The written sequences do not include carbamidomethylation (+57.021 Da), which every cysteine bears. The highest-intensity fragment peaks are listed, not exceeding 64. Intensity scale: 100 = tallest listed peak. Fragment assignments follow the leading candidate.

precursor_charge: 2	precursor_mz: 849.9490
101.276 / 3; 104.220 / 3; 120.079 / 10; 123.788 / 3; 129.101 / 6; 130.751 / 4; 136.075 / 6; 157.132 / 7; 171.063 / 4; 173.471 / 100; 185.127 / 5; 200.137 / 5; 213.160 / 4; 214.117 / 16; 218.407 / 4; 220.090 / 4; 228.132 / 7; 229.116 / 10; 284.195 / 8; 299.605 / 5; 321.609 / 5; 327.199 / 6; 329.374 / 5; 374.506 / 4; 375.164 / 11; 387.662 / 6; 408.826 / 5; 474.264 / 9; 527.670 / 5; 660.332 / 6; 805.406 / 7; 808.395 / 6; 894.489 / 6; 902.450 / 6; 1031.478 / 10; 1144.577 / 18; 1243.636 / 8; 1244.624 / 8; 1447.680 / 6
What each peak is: 474.264 y4 | 660.332 y6 | 902.450 y8 | 1031.478 y9 | 1144.577 y10 | 1243.636 y11 | 214.117 b2 | 327.199 b3
Rank 1: VNLEVLEELADGLER
Conf.: confident, 99%
Mods: none
Elemental formula: C73H123N19O27
Monoisotopic mass: 1697.8836 Da
Matched intensity: 22%
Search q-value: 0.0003
Source protein: Serine threonine-kinase Nek5-like isoform X1 (ROHU_009178, A0A498MAK6)
Position in protein: 218-232
Organism: Labeo rohita
Neutral mass: 1697.883 Da

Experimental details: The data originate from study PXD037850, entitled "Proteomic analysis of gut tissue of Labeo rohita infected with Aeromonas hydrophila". The sample material stems from Labeo rohita. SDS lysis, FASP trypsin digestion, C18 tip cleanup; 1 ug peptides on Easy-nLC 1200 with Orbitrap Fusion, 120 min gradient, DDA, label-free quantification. Sample details: material: intestine tissue; treatment: vehicle (PBS injection); time: 48 hours post infection. Protease: trypsin. The fragmentation method was HCD, and the measurements were made on Orbitrap Fusion.